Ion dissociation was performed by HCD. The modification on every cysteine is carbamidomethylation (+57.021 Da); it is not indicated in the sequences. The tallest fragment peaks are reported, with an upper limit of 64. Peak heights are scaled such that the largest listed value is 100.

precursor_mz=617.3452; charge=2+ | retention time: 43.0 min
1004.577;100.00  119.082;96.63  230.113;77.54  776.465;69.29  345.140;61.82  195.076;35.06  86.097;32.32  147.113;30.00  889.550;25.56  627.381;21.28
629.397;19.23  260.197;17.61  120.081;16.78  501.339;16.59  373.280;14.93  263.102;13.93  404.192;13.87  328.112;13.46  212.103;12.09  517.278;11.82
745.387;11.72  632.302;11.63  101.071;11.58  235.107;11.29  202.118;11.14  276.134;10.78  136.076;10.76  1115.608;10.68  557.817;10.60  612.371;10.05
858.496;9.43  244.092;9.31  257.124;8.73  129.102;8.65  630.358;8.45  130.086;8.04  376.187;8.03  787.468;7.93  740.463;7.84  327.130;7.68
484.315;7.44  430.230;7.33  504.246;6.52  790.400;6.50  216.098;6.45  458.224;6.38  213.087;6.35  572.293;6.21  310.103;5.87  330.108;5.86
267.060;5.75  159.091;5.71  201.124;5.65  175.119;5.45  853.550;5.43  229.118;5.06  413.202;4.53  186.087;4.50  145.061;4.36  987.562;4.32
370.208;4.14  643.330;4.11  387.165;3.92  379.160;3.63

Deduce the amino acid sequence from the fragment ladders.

With m/z 617.3452 and charge 2+, the precursor has a neutral mass of 1232.676 Da.

For the y series, read from the C-terminus and start from water plus a proton (19.018):
y1 147.113: +128.095 = K
y2 260.197: +113.084 = L/I
y3 373.280: +113.083 = L/I
y4 501.339: +128.059 = Q
y5 629.397: +128.058 = Q
y6 776.465: +147.068 = F
y7 889.550: +113.085 = L/I
y8 1004.577: +115.027 = D
Subtract the last y ion from the whole peptide (MH+): 229.11 = possibly Q + T

b ions: N-terminus first, starting mass one proton (1.007):
b2 230.113: +229.106 = possibly Q + T
b3 345.140: +115.027 = D
b4 458.224: +113.084 = L/I

Result: (229.106 Da)DLFQQLLK, incomplete where a mass is shown. L stands for leucine or isoleucine, which have the same mass.

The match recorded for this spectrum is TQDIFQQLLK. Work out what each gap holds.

229.106 = TQ (calculated 229.106)
The peptide's calculated mass is 1232.676 Da.

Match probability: 99%
What each peak is:
ion	m/z
y8	1004.577
b2	230.113
y6	776.465
b3	345.140
L/I immonium	86.097
y1	147.113
y7	889.550
y5	629.397
y2	260.197
F immonium	120.081
y4	501.339
y3	373.280
int(FQQ)	404.192
b3-NH3	328.112
b2-H2O	212.103
int(IFQQ)	517.278
Q immonium	101.071
a2	202.118
int(FQ)	276.134
y9-NH3	1115.608
y9-H2O^2+	557.817
y5-NH3	612.371
int(QD)	244.092
int(QQ)	257.124
y1-H2O	129.102
y1-NH3	130.086
int(DIF)	376.187
b3-H2O	327.130
y4-NH3	484.315
a4	430.230
int(QDIF)	504.246
int(QD-CO)	216.098
b4	458.224
b2-NH3	213.087
int(DI-CO)	201.124
int(DI)	229.118
int(QQL)	370.208